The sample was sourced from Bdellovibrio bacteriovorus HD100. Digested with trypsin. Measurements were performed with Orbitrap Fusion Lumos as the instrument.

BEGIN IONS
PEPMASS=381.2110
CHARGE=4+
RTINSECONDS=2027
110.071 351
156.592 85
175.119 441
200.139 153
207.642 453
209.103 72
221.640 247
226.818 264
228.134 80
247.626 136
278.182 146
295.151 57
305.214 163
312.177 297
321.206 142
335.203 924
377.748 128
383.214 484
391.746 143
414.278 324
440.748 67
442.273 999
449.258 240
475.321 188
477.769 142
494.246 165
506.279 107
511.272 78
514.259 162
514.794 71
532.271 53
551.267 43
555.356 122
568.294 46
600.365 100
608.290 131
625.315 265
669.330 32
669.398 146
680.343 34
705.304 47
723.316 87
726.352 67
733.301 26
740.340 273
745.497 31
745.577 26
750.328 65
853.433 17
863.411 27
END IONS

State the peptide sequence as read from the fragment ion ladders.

Taking the precursor at m/z 381.2110 with its charge of 4+, we get a neutral mass of 1520.815 Da.

Here is the y series, read from the C-terminus and starting from water plus a proton (19.018):
y1 175.119: +156.101 = R
y2 312.177: +137.058 = H
y3 383.214: +71.037 = A
y4 511.272: +128.058 = Q
y5 568.294: +57.022 = G
y6 625.315: +57.021 = G
y7 740.340: +115.025 = D
y8 853.433: +113.093 = L/I
From: last y ion; to: whole peptide (MH+); difference: 668.39 = residues left unassigned

In the b series, reading runs from the N-terminus and begins at a proton (1.007):
b1 442.273: +441.266 = H with the terminal +304.21
b2 555.356: +113.083 = L/I
b3 669.398: +114.042 = N

The spectrum matches (+304.21)-HLNIDGGQAHR, whose calculated mass is 1520.813 Da. The steps do not tell L from I, so the letters chosen there are not shown by the ladders.

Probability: 99%
Ions assigned: 110.071 immonium H, 156.592 y2^2, 175.119 y1, 200.139 int. LN-28, 209.103 int. AH, 221.640 b1^2, 228.134 int. LN, 247.626 y4-17^2, 278.182 b2^2, 295.151 y2-17, 305.214 intact tag, 312.177 y2, 335.203 b3^2, 383.214 y3, 391.746 b4^2, 414.278 a1, 440.748 b5-17^2, 442.273 b1, 449.258 b5^2, 477.769 b6^2, 494.246 y4-17, 506.279 b7^2, 511.272 y4, 532.271 y10-17^2, 551.267 y5-17, 555.356 b2, 568.294 y5, 608.290 y6-17, 625.315 y6, 669.398 b3, 723.316 y7-17, 740.340 y7, 853.433 y8